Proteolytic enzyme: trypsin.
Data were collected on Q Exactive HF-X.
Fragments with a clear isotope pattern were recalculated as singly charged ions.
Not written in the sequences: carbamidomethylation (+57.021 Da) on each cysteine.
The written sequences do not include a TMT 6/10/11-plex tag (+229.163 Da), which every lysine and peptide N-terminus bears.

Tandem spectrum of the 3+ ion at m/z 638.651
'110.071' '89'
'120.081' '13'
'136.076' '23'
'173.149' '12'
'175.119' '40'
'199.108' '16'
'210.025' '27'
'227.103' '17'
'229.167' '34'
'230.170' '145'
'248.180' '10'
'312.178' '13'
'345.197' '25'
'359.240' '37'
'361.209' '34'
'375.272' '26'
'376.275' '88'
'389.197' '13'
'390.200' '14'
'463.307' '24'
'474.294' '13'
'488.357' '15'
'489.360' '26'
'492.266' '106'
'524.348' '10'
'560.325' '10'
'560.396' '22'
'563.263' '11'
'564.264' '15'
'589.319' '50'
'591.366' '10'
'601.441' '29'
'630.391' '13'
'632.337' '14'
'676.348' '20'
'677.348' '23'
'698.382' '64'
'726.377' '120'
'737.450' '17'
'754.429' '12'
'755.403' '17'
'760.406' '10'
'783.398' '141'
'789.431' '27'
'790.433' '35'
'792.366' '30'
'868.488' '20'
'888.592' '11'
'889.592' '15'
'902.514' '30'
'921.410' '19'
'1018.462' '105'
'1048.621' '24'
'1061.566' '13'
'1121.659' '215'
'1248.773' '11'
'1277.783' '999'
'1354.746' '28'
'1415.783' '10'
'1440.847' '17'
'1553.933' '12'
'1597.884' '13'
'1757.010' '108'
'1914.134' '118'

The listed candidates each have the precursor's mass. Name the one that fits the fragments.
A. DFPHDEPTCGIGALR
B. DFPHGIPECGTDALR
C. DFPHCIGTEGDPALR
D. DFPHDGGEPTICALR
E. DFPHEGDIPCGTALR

B, which is DFPHGIPECGTDALR. b and y ions matched to peaks: 6 for A, 11 for B, 6 for C, 6 for D and 7 for E.

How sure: 99%
Explained peaks:
imm(H): 110.071
imm(F): 120.081
y1: 175.119
intact tag: 230.170
b1: 345.197
y3: 359.240
b2: 492.266
b3: 589.319
y6: 632.337
a4: 698.382
b4: 726.377
a5: 755.403
b5: 783.398
y7: 792.366
y8: 921.410
y9: 1018.462